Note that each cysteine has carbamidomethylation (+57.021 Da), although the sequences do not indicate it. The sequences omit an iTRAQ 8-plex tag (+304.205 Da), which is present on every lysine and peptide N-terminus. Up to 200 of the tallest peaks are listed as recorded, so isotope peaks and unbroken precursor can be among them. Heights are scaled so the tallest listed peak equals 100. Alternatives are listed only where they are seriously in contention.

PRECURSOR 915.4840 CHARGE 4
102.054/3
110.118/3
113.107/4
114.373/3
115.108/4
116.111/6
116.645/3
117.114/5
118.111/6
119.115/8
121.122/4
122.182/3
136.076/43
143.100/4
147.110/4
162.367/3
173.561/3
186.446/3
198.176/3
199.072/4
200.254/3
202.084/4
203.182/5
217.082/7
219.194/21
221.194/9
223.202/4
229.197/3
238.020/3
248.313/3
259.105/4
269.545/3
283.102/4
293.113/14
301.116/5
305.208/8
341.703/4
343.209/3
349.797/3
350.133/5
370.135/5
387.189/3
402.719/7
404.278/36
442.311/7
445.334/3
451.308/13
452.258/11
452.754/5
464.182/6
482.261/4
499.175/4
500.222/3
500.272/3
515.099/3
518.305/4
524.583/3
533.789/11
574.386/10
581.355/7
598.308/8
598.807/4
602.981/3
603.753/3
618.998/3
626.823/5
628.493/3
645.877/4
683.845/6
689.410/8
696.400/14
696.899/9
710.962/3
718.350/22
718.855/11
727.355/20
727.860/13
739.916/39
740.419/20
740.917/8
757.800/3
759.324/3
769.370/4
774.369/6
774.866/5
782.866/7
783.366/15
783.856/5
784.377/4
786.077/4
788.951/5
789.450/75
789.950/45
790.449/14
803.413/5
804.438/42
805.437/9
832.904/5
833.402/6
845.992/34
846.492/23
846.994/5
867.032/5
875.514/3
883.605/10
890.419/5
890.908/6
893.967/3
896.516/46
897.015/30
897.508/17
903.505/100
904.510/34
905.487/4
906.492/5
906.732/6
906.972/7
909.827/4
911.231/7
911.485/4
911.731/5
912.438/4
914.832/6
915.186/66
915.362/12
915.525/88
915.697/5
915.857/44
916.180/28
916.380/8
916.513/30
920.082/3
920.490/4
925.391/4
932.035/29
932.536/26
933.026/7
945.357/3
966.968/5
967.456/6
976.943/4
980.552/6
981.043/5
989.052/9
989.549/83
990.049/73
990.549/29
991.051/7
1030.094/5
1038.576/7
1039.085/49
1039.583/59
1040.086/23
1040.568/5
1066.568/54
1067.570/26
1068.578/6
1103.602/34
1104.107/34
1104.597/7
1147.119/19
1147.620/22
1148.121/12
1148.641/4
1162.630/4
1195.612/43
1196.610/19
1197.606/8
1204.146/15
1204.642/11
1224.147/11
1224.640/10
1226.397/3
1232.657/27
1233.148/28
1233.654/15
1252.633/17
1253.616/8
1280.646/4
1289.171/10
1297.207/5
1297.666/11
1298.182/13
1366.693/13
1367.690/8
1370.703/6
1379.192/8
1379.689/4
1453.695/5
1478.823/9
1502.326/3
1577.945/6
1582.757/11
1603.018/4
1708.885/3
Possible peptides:
* VGLDDVYEGNSEVDATIVSTEYDKK [near certain, 99%]
Mods: only the fixed ones
Chemical formula: C139[13C]21H256N37[15N]3O56
Theoretical neutral mass: 3657.9029 Da
Cleavages seen: 21 of 24
Source protein: Large ribosomal subunit protein uL18 C-terminal eukaryotes domain-containing protein (PTTT1_LOCUS2792, A0A8J9RYD6)
Taxon: Phaeodactylum tricornutum
Neutral mass: 3657.907 Da
What each peak is:
442.311,y2++
581.355,y4++
645.877,y5++
696.400,y6++
1478.823,y7+
739.916,y7++
789.450,y8++
845.992,y9++
896.516,y10++
932.035,y11++
989.549,y12++
1039.085,y13++
1103.602,y14++
1147.119,y15++
1204.146,y16++
1232.657,y17++
404.278,b1+
574.386,b3+
689.410,b4+
804.438,b5+
903.505,b6+
1066.568,b7+
1195.612,b8+
1252.633,b9+
1453.695,b11+
1582.757,b12+
1224.147,y17-NH3++
875.514,a6+
1038.576,a7+
1224.640,a9+
911.231,parent-NH3++++
199.072,int(SE-H2O)
217.082,int(SE)
259.105,int(GNS)
293.113,int(YE)
350.133,int(YEG)
387.189,int(VDAT)
102.054,imm. E
136.076,imm. Y
113.107,reporter ion
115.108,reporter ion
116.111,reporter ion
117.114,reporter ion
118.111,reporter ion
119.115,reporter ion
121.122,reporter ion
696.899,y6++ isotope
740.419,y7++ isotope
740.917,y7++ 2nd isotope
789.950,y8++ isotope
790.449,y8++ 2nd isotope
805.437,b5+ isotope
846.492,y9++ isotope
846.994,y9++ 2nd isotope
897.015,y10++ isotope
904.510,b6+ isotope
911.485,parent-NH3++++ isotope
911.731,parent-NH3++++ 2nd isotope
932.536,y11++ isotope
990.049,y12++ isotope
990.549,y12++ 2nd isotope
991.051,y12++ 3rd isotope
1039.583,y13++ isotope
1040.086,y13++ 2nd isotope
1067.570,b7+ isotope
1068.578,b7+ 2nd isotope
1104.107,y14++ isotope
1147.620,y15++ isotope
1148.121,y15++ 2nd isotope
1196.610,b8+ isotope
1197.606,b8+ 2nd isotope
1204.642,y16++ isotope
1233.148,y17++ isotope
1233.654,y17++ 2nd isotope

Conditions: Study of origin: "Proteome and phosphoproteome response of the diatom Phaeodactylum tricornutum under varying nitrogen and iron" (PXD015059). This sample is of Phaeodactylum tricornutum origin. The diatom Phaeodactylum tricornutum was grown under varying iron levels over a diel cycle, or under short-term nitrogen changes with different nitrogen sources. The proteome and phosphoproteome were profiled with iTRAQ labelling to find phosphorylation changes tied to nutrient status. Sample conditions: material: cells. The protein sample was treated with trypsin for digestion. MS used: LTQ Orbitrap Velos.